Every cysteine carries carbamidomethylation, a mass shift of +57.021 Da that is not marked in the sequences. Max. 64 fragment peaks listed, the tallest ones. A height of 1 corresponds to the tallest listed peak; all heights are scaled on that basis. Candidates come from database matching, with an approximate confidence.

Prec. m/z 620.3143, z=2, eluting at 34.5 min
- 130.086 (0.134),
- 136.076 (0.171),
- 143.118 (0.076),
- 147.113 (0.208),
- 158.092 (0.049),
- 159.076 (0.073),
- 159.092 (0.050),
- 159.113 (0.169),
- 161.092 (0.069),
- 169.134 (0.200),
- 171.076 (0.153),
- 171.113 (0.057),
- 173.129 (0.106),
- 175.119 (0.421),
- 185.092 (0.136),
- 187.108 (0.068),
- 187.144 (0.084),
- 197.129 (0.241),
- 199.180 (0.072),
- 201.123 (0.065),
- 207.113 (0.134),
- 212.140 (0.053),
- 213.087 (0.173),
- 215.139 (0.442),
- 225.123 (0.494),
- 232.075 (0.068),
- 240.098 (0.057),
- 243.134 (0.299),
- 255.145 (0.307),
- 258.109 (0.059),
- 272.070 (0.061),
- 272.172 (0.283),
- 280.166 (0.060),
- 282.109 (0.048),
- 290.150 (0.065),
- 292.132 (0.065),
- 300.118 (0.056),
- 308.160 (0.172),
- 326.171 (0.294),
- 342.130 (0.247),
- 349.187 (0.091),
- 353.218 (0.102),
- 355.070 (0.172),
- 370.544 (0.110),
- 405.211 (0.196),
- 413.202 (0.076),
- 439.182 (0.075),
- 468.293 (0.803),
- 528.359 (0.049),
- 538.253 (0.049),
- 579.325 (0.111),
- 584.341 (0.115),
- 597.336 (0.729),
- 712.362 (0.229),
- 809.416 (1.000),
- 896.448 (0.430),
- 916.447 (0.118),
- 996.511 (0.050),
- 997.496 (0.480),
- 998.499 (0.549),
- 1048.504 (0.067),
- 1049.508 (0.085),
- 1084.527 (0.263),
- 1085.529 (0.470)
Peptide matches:
#1 (+42.01)-LSTSPDEPVPR: 99%
PTMs: acetylation on the N-terminus | Chemical formula: C53H86N14O20 | Calculated mass: 1238.6143 Da | Matched intensity: 70% | Bond coverage: 9 of 10 | Protein match: Long-chain fatty acid transport protein 6 (SLC27A6, Q9Y2P4) | Position in protein: 197-207 | Measured neutral mass: 1238.614 Da | Residues whose order the peaks leave open: P8-V9
Fragment assignments: 158.092 is y1-NH3 | 169.134 is int PV-CO | 175.119 is y1 | 185.092 is int SP | 197.129 is int PV | 213.087 is int PD | 215.139 is a2 | 225.123 is b2-H2O | 243.134 is b2 | 255.145 is y2-NH3 | 272.172 is y2 | 282.109 is int SPD-H2O | 300.118 is int SPD | 326.171 is b3-H2O | 342.130 is int PDE | 405.211 is y7²⁺ | 413.202 is b4-H2O | 439.182 is int PDEP | 468.293 is y4 | 538.253 is int PDEPV | 579.325 is y5-H2O | 597.336 is y5 | 712.362 is y6 | 809.416 is y7 | 896.448 is y8 | 997.496 is y9 | 998.499 is y9 13C | 1084.527 is y10

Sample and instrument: The sample derives from Homo sapiens. The sample: clinical group: histologically normal; time: fetal; material: heart; extract: SDS-PAGE gel protein fractionation; method: gel fractionation, LTQ Orbitrap Velos; fraction: 14. The proteins underwent trypsin digestion. The fragmentation method was HCD.